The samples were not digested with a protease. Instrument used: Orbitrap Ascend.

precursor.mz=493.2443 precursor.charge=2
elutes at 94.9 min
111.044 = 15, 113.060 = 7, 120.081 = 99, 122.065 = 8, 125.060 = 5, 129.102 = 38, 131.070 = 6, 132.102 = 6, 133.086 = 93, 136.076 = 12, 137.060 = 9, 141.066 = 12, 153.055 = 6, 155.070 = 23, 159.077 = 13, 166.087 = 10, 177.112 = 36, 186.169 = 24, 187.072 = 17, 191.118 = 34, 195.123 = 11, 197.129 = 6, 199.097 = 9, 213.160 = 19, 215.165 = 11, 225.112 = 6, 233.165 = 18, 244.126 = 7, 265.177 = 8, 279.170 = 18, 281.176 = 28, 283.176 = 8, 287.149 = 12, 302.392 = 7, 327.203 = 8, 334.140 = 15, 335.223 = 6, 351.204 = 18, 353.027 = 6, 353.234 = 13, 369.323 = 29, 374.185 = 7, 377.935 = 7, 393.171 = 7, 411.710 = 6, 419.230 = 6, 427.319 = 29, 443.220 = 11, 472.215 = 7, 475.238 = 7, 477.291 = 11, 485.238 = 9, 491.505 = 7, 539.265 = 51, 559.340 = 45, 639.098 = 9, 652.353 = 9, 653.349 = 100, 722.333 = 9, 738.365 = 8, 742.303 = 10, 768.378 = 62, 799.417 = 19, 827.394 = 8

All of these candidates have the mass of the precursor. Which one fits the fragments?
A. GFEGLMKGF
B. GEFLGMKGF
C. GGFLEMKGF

B, GEFLGMKGF. b and y ions that find a matching peak: 4 for A, 7 for B and 2 for C.

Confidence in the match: 99%
Ions assigned: imm. F = 120.081; a2 = 159.077; y1 = 166.087; b2 = 187.072; b3 = 334.140; y3 = 351.204; int. GMKG = 374.185; y5 = 539.265; y6 = 652.353; y7 = 799.417